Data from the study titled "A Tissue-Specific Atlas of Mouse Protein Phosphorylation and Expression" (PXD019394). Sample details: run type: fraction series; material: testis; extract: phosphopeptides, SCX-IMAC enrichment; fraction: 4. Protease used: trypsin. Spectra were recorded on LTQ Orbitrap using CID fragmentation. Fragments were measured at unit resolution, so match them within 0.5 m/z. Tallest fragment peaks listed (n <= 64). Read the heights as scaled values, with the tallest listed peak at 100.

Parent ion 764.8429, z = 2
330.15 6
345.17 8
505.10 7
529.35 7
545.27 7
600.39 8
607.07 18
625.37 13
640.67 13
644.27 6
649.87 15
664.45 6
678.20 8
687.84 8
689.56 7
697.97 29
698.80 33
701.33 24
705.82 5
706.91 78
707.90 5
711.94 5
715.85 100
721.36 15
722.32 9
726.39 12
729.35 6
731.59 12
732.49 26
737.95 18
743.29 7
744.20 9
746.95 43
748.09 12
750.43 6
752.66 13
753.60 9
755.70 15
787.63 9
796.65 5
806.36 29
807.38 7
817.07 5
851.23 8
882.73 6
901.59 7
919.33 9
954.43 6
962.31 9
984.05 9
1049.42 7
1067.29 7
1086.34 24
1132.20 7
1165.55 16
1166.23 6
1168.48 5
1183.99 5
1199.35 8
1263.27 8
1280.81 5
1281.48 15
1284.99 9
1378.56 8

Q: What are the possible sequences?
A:
  EAEIS[Phospho]LKESTLDN - 0.99

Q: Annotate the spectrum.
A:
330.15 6 b3
345.17 8 ?
505.10 7 ?
529.35 7 ?
545.27 7 ?
600.39 8 y10++
607.07 18 ?
625.37 13 b6-H3PO4
640.67 13 ?
644.27 6 ?
649.87 15 b12-H3PO4++
664.45 6 ?
678.20 8 y6
687.84 8 ?
689.56 7 ?
697.97 29 ?
698.80 33 b12++
701.33 24 ?
705.82 5 ?
706.91 78 ?
707.90 5 ?
711.94 5 ?
715.85 100 p-H3PO4++
721.36 15 ?
722.32 9 ?
726.39 12 ?
729.35 6 ?
731.59 12 ?
732.49 26 ?
737.95 18 ?
743.29 7 ?
744.20 9 ?
746.95 43 ?
748.09 12 ?
750.43 6 ?
752.66 13 ?
753.60 9 ?
755.70 15 p-H2O++
787.63 9 ?
796.65 5 ?
806.36 29 y7
807.38 7 y7 13C
817.07 5 ?
851.23 8 b7
882.73 6 ?
901.59 7 ?
919.33 9 y8
954.43 6 ?
962.31 9 b8-H2O
984.05 9 ?
1049.42 7 b9-H2O
1067.29 7 b9
1086.34 24 y9
1132.20 7 ?
1165.55 16 ?
1166.23 6 ?
1168.48 5 b10
1183.99 5 ?
1199.35 8 y10
1263.27 8 ?
1280.81 5 ?
1281.48 15 b11
1284.99 9 ?
1378.56 8 b12-H2O

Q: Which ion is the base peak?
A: The peak at m/z 715.85 is p-H3PO4++: the whole peptide after loss of phosphoric acid.

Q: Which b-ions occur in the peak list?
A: b3, b7, b9, b10, b11 and b12.

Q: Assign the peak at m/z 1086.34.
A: The annotation at m/z 1086.34 is y9, which stands for the last 9 residues (SLKESTLDN), charge 1+.

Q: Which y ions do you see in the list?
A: y6, y7, y8, y9 and y10.